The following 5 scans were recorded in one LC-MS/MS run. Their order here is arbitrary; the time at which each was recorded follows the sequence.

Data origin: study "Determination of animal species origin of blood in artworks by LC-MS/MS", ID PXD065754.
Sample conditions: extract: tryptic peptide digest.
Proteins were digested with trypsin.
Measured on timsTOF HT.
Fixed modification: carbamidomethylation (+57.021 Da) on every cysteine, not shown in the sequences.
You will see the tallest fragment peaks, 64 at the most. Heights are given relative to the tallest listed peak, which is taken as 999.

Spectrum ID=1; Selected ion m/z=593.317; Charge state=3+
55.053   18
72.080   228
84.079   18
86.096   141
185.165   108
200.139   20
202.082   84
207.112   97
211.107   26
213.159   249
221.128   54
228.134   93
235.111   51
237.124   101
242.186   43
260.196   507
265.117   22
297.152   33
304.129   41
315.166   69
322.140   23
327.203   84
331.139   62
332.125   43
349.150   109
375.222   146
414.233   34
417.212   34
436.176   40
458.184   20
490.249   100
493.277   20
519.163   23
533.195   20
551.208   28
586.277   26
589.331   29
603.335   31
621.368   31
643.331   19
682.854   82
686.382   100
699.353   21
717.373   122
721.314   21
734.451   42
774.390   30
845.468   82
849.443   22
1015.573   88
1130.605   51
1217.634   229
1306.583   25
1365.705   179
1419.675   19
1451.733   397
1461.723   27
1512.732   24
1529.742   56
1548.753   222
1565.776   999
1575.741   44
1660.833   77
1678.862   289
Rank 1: VLNSFSDGLKNIDDLK 99%
Fragment annotation: y2 at 260.196, y3 at 375.222, y4 at 490.249, y5 at 603.335, y6 at 717.373, y7 at 845.468, y9 at 1015.573, y10 at 1130.605, y11 at 1217.634, y12(2+) at 682.854, y13 at 1451.733, y14 at 1565.776, y15 at 1678.862, b2 at 213.159, b3 at 327.203, b4 at 414.233, y2-18 at 242.186, y14-17 at 1548.753, y14-18(2+) at 774.390, a2 at 185.165, int. LN-28 at 200.139, int. NS at 202.082, int. LN at 228.134, int. SFS-18 at 304.129, int. LNS at 315.166, int. SFS at 322.140, int. NSF-18 at 331.139, int. NSF at 349.150, int. NIDD at 458.184, immonium V at 72.080, immonium K-17 at 84.079, immonium L/I at 86.096
Retention time: 53.7 min

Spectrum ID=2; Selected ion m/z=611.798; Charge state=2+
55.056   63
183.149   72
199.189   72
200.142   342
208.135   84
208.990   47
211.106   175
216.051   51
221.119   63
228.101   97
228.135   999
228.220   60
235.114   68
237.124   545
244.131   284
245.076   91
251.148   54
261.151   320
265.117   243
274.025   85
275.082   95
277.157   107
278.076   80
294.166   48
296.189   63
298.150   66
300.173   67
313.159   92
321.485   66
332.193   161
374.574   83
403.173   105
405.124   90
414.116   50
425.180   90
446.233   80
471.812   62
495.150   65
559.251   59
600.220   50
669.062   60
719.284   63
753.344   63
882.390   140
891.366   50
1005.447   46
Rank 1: INIENCFANK 99%
Fragment annotation: y2 at 261.151, y3 at 332.193, y6 at 753.344, y7 at 882.390, b2 at 228.135, y2-17 at 244.131, b2-17 at 211.106, a2 at 200.142, int. NC at 275.082
Retention time: 40.6 min

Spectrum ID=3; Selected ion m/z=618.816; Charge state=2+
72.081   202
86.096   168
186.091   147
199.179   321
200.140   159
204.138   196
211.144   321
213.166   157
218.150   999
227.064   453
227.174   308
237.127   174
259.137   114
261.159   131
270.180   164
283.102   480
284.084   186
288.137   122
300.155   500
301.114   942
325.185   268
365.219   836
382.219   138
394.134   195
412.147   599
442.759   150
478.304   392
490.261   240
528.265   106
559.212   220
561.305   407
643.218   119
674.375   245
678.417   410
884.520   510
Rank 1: (pyro)-QDGQFTVLFAK 99%
Fragment annotation: y2 at 218.150, y3 at 365.219, y4 at 478.304, y6 at 678.417, b2 at 227.064, b3 at 284.084, b4 at 412.147, b5 at 559.212, y2-18 at 200.140, b4-18 at 394.134, int. LF at 261.159, int. DGQ at 301.114, immonium V at 72.081, immonium L/I at 86.096
Retention time: 69.4 min

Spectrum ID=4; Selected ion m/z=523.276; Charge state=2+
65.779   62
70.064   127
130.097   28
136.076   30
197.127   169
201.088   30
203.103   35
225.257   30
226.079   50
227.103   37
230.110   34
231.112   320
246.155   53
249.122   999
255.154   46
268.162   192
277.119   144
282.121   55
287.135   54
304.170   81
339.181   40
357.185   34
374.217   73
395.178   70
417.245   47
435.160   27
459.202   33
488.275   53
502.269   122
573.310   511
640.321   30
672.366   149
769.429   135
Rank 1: EFPVAQQAR 99%
Fragment annotation: y2 at 246.155, y3 at 374.217, y4 at 502.269, y5 at 573.310, y6 at 672.366, y7 at 769.429, b2 at 277.119, y3-17 at 357.185, a2 at 249.122, int. PV at 197.127, int. PVA at 268.162, immonium P at 70.064
Retention time: 29.2 min

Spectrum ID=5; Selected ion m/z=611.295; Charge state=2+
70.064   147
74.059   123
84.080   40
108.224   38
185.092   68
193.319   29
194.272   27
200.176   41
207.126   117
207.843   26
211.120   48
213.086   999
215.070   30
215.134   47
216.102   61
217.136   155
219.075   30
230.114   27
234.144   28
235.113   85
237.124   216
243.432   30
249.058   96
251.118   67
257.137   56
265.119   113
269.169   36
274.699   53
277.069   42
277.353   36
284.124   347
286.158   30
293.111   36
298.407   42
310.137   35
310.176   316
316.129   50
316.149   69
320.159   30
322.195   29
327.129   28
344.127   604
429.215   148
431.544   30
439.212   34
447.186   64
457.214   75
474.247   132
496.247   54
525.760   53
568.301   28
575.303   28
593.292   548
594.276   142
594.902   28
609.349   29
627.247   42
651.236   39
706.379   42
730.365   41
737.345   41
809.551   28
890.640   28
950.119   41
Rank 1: TAPDMIPGEYK 98%
Fragment annotation: y2 at 310.176, y3 at 439.212, y4 at 496.247, y5 at 593.292, y6 at 706.379, a1 at 74.059, int. APD at 284.124, int. PDM at 344.127, int. PGEY at 447.186, int. PDMI at 457.214, immonium P at 70.064, immonium K-17 at 84.080
Retention time: 39.4 min